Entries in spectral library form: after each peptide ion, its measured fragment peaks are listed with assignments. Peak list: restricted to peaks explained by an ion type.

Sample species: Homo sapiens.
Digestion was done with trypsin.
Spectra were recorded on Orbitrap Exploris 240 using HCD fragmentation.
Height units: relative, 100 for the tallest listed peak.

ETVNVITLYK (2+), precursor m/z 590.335
129.102 89 y1-18
136.077 42 Y immonium
147.114 84 y1
310.176 79 y2
524.309 100 y4
637.395 99 y5
736.459 62 y6
850.506 57 y7
949.579 49 y8
Estimated probability: 0.99

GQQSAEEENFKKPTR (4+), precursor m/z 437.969
120.080 31 F immonium
169.061 20 b2-17
175.119 100 y1
186.087 28 b2
373.221 31 y3
510.290 18 y8(2+)
574.808 35 y9(2+)
630.330 22 y10-18(2+)
639.327 29 y10(2+)
674.846 17 y11(2+)
718.372 19 y12(2+)
Estimated probability: 0.99